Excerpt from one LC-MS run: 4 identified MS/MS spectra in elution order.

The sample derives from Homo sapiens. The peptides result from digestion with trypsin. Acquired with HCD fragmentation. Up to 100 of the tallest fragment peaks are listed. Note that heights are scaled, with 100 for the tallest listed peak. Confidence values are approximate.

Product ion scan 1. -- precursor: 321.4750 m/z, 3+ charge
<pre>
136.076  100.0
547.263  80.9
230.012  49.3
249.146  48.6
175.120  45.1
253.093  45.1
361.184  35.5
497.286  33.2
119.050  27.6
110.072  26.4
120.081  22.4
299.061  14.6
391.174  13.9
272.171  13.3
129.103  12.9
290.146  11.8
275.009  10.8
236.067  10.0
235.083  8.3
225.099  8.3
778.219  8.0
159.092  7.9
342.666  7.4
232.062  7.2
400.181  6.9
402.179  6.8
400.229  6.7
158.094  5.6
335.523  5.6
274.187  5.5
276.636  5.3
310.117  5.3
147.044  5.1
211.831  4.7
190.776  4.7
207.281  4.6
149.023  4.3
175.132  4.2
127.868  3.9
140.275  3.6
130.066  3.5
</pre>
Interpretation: YDHWADR
Reliability: confident, 99%
Ion assignments: 110.072 is imm. H, 136.076 is imm. Y, 158.094 is y(1)-NH3, 159.092 is imm. W, 175.120 is y(1), 225.099 is int DH-CO, 253.093 is int DH, 290.146 is y(2), 342.666 is y(5)^2, 361.184 is y(3), 391.174 is y(6)-H2O^2, 400.181 is y(6)^2, 547.263 is y(4)

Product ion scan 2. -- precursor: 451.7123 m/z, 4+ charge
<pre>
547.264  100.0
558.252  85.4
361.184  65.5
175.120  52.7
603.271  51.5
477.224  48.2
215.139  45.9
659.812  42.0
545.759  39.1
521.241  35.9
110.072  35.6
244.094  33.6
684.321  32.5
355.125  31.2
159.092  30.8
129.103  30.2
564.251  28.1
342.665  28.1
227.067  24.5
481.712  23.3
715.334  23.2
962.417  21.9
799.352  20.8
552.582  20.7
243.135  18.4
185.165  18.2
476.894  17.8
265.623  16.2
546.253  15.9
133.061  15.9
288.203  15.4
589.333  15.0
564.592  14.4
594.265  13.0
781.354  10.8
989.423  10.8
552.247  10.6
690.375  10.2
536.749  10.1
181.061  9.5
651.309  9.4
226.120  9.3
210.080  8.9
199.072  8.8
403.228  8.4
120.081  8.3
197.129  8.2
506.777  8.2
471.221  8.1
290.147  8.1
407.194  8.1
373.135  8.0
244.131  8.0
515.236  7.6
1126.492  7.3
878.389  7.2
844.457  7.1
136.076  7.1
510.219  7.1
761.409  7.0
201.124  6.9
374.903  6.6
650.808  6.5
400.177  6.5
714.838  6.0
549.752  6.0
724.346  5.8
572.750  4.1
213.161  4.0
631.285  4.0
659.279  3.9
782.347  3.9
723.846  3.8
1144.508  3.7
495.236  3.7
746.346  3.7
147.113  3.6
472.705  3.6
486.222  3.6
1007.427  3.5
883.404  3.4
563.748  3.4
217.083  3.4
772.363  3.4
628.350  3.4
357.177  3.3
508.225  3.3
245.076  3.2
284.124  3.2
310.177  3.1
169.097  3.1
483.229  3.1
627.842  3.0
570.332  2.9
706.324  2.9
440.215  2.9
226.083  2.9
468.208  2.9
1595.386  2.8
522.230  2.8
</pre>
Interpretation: LEDQLDKYDHWADR
Reliability: confident, 99%
Ion assignments: 110.072 is imm. H, 136.076 is imm. Y, 159.092 is imm. W, 175.120 is y(1), 215.139 is a(2), 217.083 is int ED-CO, 227.067 is int ED-H2O, 243.135 is b(2), 244.094 is int DQ, 244.131 is int DK, 245.076 is int ED, 265.623 is y(4)-NH3^2, 290.147 is y(2), 342.665 is y(5)^2, 355.125 is int EDQ-H2O, 357.177 is int DQL, 361.184 is y(3), 373.135 is int EDQ, 400.177 is y(6)^2, 407.194 is int DKY, 440.215 is y(10)^3, 468.208 is b(4)-H2O, 472.705 is y(7)-H2O^2, 481.712 is y(7)^2, 486.222 is b(4), 521.241 is y(12)^3, 536.749 is y(8)-H2O^2, 545.759 is y(8)^2, 547.264 is y(4), 552.247 is b(9)-NH3^2, 564.251 is y(13)^3, 594.265 is y(9)-H2O^2, 603.271 is y(9)^2, 650.808 is y(10)-H2O^2, 651.309 is y(10)-NH3^2, 659.812 is y(10)^2, 684.321 is y(5), 714.838 is y(11)-H2O^2, 715.334 is y(11)-NH3^2, 723.846 is y(11)^2, 724.346 is y(11)^2 isotope, 772.363 is y(12)-H2O^2, 781.354 is y(12)^2, 799.352 is y(6), 962.417 is y(7)

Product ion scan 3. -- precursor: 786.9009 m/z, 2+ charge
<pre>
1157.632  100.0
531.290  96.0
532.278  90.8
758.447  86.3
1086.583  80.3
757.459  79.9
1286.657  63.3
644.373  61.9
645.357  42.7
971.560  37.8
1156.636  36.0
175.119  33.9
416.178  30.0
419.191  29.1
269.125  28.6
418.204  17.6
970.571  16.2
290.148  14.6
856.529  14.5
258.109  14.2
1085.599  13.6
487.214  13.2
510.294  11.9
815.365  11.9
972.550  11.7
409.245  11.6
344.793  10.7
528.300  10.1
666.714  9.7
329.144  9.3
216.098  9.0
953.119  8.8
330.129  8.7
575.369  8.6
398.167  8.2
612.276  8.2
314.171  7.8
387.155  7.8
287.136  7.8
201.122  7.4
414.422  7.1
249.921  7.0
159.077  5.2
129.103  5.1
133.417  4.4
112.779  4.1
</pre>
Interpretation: ASQEADN[Deamidated]VLILQDR
Reliability: confident, 98%
Ion assignments: 159.077 is b(2), 175.119 is y(1), 216.098 is int SQ, 258.109 is int QE, 269.125 is b(3)-H2O, 287.136 is b(3), 290.148 is y(2), 329.144 is int QEA, 330.129 is int DN[Deamidated]V, 398.167 is b(4)-H2O, 416.178 is b(4), 418.204 is y(3), 487.214 is b(5), 531.290 is y(4), 644.373 is y(5), 757.459 is y(6), 856.529 is y(7), 971.560 is y(8), 1086.583 is y(9), 1157.632 is y(10), 1286.657 is y(11)

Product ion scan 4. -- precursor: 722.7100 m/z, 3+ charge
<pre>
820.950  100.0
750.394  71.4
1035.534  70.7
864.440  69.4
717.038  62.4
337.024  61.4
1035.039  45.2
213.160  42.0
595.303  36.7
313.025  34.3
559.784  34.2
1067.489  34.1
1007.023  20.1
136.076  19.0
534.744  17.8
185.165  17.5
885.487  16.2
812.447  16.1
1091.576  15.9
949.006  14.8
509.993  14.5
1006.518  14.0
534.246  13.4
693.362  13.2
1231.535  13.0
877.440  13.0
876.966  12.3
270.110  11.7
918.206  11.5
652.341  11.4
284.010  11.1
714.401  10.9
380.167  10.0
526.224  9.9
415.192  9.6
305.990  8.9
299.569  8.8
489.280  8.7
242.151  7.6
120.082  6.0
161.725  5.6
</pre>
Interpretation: PGDQQPRPLEALNGGFNLSR
Reliability: confident, 99%
Ion assignments: 120.082 is imm. F, 270.110 is b(3), 489.280 is y(4), 526.224 is b(5), 559.784 is b(10)^2, 595.303 is b(11)^2, 693.362 is y(6), 717.038 is parent-NH3^3, 750.394 is y(7), 812.447 is y(15)-NH3^2, 820.950 is y(15)^2, 864.440 is y(8), 949.006 is y(17)^2, 1006.518 is y(18)^2, 1007.023 is y(18)^2 isotope, 1035.039 is y(19)^2, 1035.534 is y(19)^2 isotope